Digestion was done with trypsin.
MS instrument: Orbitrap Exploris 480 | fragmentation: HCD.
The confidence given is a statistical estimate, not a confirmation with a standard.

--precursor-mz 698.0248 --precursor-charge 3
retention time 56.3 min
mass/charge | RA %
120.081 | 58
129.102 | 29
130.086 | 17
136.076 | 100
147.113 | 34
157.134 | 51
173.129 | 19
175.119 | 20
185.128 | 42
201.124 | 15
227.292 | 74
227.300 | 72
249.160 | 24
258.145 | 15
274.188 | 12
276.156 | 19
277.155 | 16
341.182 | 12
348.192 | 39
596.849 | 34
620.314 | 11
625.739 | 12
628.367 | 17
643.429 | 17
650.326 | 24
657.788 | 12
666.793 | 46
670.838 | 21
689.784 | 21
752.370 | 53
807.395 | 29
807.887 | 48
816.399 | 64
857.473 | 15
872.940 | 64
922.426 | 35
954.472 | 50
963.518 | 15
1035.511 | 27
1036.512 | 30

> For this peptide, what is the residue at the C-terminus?
Lysine, written K.

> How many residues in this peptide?
The peptide is 17 residues long.

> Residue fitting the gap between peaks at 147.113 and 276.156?
Delta = 129.043; match: glutamate (E) (residue mass 129.043).

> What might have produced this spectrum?
ALYLQYTDETFRTTIEK
Assignment confidence: 99%

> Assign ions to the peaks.
imm(F) at 120.08, y1-H2O at 129.10, y1-NH3 at 130.09, imm(Y) at 136.08, y1 at 147.11, a2 at 157.13, b2 at 185.13, internal LY-CO at 249.16, y2-H2O at 258.15, y2 at 276.16, internal LY at 277.16, b3 at 348.19, y10++ at 620.31, y11++ at 670.84, y12++ at 752.37, y13-H2O++ at 807.40, y13-NH3++ at 807.89, y13++ at 816.40, y14++ at 872.94, y15++ at 954.47

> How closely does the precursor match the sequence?
The error is +0.1 ppm, given a calculated m/z of 698.0248.